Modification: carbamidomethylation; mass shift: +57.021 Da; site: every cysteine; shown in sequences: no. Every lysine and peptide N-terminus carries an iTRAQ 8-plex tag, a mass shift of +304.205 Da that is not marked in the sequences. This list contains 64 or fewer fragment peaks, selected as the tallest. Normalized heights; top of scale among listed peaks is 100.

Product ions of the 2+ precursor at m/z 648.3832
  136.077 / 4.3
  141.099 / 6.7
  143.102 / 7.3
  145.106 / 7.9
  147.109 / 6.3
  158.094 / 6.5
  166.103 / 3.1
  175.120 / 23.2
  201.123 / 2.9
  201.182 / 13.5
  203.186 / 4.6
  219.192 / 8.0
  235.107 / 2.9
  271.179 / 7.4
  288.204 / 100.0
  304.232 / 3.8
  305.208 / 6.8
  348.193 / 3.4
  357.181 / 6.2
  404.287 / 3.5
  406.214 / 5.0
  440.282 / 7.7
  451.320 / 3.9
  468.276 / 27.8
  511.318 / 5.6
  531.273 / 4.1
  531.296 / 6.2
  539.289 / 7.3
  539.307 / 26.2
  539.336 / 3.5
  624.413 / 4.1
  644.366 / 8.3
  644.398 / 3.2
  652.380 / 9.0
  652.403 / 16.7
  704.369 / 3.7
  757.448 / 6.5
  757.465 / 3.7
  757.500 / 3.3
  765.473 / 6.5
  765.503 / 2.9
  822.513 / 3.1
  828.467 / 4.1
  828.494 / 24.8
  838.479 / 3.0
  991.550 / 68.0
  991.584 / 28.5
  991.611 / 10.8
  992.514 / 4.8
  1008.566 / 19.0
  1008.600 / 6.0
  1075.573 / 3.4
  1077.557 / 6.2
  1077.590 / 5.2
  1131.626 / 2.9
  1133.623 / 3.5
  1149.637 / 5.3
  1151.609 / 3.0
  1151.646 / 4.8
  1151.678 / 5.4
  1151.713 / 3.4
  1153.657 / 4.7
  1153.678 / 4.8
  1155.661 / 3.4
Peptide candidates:
  YAIIGADLR (99%)
Formula: C52[13C]7H98N15[15N]O16; Mass error: -2.6 ppm; Explained intensity: 49%; Bonds covered: 7 of 8; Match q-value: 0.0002; Stretches of unproven order: A6-D7
Identified fragments:
imm(Y)	136.077
y1-NH3	158.094
y1	175.120
y2-NH3	271.179
y2	288.204
a1	440.282
b1	468.276
a2	511.318
y5	531.296
b2	539.307
a3	624.413
y6	644.366
b3	652.403
y7	757.448
b4	765.473
b5	822.513
y8	828.494
b7	1008.566

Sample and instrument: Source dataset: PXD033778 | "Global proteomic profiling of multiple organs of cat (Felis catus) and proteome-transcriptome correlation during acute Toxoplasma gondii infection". The sample originates from Felis catus. Digestion enzyme: trypsin. Instrument of acquisition: TripleTOF 5600.